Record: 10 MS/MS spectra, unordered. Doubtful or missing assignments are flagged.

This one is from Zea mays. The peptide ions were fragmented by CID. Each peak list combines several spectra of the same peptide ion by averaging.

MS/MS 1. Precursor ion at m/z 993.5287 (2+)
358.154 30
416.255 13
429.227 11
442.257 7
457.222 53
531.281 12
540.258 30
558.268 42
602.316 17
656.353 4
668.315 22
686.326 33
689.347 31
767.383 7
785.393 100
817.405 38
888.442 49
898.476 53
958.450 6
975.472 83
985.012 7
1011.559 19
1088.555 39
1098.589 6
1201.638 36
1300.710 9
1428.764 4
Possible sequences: {"(+42.01)-SLDVTQVLLSAQSADGAIR": "confident"}
Marked peaks: b3 358.154, y4 416.255, a4 429.227, int. TQVL 442.257, b4 457.222, y5 531.281, b5-18 540.258, b5 558.268, y6 602.316, b6-18 668.315, b6 686.326, y7 689.347, b7-18 767.383, b7 785.393, y8 817.405, y9 888.442, b8 898.476, y10-17 958.450, y10 975.472, b9 1011.559, y11 1088.555, b10 1098.589, y12 1201.638, y13 1300.710, y14 1428.764

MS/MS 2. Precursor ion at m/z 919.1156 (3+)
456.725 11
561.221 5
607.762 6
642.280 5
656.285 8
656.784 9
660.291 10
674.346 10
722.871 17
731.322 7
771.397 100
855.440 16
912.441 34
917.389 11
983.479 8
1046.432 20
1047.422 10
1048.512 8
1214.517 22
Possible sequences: {"TSWADVADAEPAPPPPVAAPAAASN(+0.98)GPAR": "fairly confident"}
Marked peaks: y10^2 456.725, b5 561.221, b6-18 642.280, b6 660.291, y15^2 674.346, y16^2 722.871, b7 731.322, y17^2 771.397, y19^2 855.440, y10 912.441, b9 917.389, y11 983.479, b10 1046.432, b10+i 1047.422, y23^2 1048.512, b12 1214.517

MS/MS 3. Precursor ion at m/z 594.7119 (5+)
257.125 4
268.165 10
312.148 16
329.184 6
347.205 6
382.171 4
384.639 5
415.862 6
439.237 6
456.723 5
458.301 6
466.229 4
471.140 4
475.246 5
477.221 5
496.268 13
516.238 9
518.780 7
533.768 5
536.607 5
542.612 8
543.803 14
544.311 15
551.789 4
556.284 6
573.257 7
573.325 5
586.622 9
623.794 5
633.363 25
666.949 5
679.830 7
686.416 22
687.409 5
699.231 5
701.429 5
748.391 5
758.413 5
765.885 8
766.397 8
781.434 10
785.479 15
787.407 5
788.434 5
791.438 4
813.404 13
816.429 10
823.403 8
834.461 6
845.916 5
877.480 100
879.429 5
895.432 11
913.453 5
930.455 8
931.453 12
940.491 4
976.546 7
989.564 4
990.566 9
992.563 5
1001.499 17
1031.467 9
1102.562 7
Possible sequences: {"RPLLDYGDAVIMPGLIDVHAHLDEPGR": "fairly confident"}
Marked peaks: y3-17 312.148, y3 329.184, y11^3 415.862, b8-18^2 456.723, y9^2 516.238, y15^3 542.612, y5 573.257, y12^2 679.830, b6 758.413, y15^2 813.404, y7 823.403, b25^3 913.453, b8 930.455, b9 1001.499, y9 1031.467

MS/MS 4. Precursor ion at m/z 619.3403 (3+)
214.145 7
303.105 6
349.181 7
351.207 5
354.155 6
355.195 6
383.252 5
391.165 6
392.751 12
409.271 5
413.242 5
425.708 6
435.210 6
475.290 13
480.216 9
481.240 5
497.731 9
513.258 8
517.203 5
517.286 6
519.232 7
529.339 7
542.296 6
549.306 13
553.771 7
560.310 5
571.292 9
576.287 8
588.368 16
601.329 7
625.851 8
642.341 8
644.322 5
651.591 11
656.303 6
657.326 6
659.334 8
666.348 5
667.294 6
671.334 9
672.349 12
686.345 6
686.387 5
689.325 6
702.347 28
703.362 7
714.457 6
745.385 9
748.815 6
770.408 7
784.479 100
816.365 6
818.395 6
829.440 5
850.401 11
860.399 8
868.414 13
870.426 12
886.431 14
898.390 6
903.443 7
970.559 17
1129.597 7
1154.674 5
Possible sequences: {"QIFAQNPSWPVIAVTGK": "fairly confident"}
Marked peaks: a2 214.145, y8^2 392.751, y5 475.290, b5-17 571.292, y6 588.368, y12-18^2 625.851, b6 702.347, b6+i 703.362, y8 784.479, b8-18 868.414, b8 886.431, y9 970.559, y11 1154.674

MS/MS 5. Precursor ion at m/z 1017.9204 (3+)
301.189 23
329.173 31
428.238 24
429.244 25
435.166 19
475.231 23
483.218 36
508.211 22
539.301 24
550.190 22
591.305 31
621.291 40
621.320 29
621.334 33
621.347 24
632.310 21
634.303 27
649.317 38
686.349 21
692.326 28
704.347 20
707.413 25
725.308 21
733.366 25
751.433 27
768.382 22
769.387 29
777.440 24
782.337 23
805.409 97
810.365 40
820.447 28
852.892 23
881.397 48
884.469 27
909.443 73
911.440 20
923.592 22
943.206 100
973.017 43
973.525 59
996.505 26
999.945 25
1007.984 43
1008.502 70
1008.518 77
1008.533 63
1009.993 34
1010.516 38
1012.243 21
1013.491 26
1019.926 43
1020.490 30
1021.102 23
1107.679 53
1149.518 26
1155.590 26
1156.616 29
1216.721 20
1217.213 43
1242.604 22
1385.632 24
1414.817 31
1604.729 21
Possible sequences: {"SHPDALALSLAHLLLSPAHPSAPIAAVLLR": "tentative"}
Marked peaks: b5 508.211, b6 621.291, b7 692.326, b8 805.409, b16^2 820.447, y9 923.592, y28^3 943.206, b19^2 973.017, b19^2+i 973.525, precursor-17^3 1012.243, y11 1107.679

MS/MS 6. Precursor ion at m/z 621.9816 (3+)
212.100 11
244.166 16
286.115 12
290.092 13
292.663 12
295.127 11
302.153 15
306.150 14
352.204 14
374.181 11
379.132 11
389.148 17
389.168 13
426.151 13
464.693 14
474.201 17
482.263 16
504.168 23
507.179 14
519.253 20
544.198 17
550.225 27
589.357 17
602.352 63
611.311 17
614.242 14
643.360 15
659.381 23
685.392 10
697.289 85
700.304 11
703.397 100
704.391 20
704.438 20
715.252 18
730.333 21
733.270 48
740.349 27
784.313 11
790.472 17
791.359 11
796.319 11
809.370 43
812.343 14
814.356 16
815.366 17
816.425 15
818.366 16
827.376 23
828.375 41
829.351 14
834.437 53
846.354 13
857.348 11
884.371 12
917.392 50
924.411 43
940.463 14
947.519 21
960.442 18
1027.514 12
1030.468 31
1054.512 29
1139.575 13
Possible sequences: {"TQC(+57.02)LDDIAIMTGGTLVR": "fairly confident"}
Marked peaks: b2-18 212.100, y7^2 352.204, int. C(+57.02)LD 389.148, int. C(+57.02)LDD 504.168, y6 602.352, y7-18 685.392, y7 703.397, y7+i 704.391, b6 733.270, y8-18 816.425, a7 818.366, y8 834.437, b7 846.354, b8 917.392, y9 947.519, b9 1030.468

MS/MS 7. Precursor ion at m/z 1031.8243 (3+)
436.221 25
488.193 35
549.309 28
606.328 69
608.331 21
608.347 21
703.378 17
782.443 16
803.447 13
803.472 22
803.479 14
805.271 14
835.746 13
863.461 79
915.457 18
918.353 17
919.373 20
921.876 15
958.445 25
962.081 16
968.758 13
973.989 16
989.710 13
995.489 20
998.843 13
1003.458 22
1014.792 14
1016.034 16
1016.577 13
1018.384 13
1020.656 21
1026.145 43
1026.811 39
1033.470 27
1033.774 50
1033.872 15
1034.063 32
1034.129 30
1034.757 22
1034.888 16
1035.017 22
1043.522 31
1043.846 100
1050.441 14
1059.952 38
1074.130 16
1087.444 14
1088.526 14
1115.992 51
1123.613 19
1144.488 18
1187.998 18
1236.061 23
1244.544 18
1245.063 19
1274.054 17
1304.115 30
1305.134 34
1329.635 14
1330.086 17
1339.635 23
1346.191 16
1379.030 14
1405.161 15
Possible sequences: {"SAEEASDDISVHGPMTQSQFLGSLGINFR": "fairly confident"}
Marked peaks: y3 436.221, b5 488.193, y4 549.309, y5 606.328, b8 805.271, y8 863.461, b9 918.353, b18^2 921.876, y18^2 995.489, precursor-17^3 1026.145, b20-18^2 1050.441, y20^2 1088.526, b21^2 1115.992, y10 1123.613, b22^2 1144.488, b23^2 1187.998, b24-17^2 1236.061, b24^2 1244.544, b24^2+i 1245.063

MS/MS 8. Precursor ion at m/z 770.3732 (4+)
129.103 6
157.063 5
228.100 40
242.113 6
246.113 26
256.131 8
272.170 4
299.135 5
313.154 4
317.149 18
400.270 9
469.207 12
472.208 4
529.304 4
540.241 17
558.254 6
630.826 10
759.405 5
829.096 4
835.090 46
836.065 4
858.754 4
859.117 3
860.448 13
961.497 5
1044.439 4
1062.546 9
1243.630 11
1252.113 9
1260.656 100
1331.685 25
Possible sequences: {"SSAASTAPGTSEAATEAEKAPTTTTTEEKPR": "fairly confident"}
Marked peaks: b2-18 157.063, b3-18 228.100, b3 246.113, int. PGT 256.131, y2 272.170, b4-18 299.135, b4 317.149, y3 400.270, int. PGTSE 472.208, y4 529.304, b7-18 558.254, y11^2 630.826, y6 759.405, y24^3 835.090, y25^3 858.754, y7 860.448, y8 961.497, y9 1062.546, y11-17 1243.630, y24^2 1252.113, y11 1260.656, y12 1331.685

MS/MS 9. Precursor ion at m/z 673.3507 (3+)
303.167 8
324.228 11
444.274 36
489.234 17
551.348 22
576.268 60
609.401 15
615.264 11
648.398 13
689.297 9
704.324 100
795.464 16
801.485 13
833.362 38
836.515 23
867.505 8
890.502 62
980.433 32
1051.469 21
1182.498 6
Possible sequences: {"TAPLLLNLMAFEQSADQR": "confident"}
Marked peaks: int. PLL 324.228, y4 489.234, int. PLLLN 551.348, y5 576.268, b6 609.401, y6 704.324, y7 833.362, b8 836.515, y8 980.433, y9 1051.469, y10 1182.498

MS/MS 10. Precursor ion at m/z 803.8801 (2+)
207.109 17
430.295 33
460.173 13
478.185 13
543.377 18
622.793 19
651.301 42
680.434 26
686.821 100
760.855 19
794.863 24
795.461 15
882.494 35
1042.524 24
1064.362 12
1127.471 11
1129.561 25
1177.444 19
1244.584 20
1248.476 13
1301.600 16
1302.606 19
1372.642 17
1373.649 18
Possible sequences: {"SFAGDSC(+57.02)SDHIALVK": "confident"}
Marked peaks: a2 207.109, y4 430.295, b5-18 460.173, b5 478.185, y5 543.377, y11^2 622.793, y12^2 651.301, y6 680.434, y13^2 686.821, precursor-18^2 794.863, y7 795.461, y8 882.494, y9 1042.524, b10 1064.362, y10 1129.561, b11 1177.444, y11 1244.584, b12 1248.476, y12 1301.600, y12+i 1302.606, y13 1372.642, y13+i 1373.649